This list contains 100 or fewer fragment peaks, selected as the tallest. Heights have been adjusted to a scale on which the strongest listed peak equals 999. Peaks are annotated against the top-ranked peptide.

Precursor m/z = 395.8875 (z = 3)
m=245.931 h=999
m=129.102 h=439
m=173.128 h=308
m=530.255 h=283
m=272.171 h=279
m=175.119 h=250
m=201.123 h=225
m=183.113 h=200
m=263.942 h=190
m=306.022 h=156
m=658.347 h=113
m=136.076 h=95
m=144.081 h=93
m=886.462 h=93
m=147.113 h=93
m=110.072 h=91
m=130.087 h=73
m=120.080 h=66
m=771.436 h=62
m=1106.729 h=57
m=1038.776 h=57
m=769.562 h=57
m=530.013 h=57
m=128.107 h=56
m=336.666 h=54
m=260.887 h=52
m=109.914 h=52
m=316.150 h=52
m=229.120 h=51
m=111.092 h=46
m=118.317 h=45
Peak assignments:
- y1+ +R, 175.12
- y2+ +P, 272.17
- y4+ +EE, 530.26
- y5+ +K, 658.35
- y6+ +L, 771.44
- y7+ +D, 886.46
- b2+ +VT, 201.12
- b2-H2O+, 183.11
- a2+, 173.13
- int(TVD), 316.15
Best hit: VTVDLKEEPR (confident, 99%)
Modifications: none
Precursor error: +0.5 ppm
Bond coverage: 7 of 9
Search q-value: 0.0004
Protein's organism: Homo sapiens
Residues the ladder does not order: V1-T2

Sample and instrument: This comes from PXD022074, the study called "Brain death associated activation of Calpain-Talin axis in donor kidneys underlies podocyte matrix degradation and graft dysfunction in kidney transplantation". Derived from Homo sapiens. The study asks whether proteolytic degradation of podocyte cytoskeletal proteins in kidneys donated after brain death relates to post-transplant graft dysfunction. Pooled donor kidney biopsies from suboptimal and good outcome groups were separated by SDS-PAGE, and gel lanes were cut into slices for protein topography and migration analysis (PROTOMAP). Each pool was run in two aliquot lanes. Proteolytic enzyme: trypsin. What were the spectra measured on? Q Exactive HF.